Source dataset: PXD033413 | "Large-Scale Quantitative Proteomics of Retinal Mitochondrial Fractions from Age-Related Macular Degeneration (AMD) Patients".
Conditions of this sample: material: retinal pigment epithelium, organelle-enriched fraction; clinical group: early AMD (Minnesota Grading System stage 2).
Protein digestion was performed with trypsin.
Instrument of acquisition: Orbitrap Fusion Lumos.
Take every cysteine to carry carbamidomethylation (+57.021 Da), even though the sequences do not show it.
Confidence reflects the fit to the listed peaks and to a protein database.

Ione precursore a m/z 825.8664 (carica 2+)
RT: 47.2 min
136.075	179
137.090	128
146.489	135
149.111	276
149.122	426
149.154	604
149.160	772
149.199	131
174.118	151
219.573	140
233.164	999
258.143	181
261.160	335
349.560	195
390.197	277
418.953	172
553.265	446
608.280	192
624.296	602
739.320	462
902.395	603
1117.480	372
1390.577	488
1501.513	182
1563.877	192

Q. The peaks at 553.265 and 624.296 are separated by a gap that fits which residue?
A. Spacing 71.031 -> alanine (A), residue mass 71.037.

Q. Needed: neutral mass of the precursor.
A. 1649.718 Da, obtained as 2 × (m/z − 1.00728).

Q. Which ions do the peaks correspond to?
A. immonium Y 136.075, a(2) 233.164, y(2)-H2O 258.143, b(2) 261.160, y(3) 390.197, y(4) 553.265, y(5) 624.296, y(6) 739.320, y(7) 902.395, y(9) 1117.480, y(12) 1390.577

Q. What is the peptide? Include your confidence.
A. IFGTDSQYN[Deamidated]AYNEK
ID confidence: secure, 99%

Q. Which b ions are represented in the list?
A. b2.

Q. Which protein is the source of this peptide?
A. Methylsterol monooxygenase 1 (MSMO1, Q15800), residues 271 to 284.

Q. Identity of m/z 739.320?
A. That's y(6) at m/z 739.320, in other words the last 6 residues (NAYNEK), charge 1+.

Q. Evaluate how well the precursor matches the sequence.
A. The theoretical m/z is 825.8677, which gives an error of -1.6 ppm.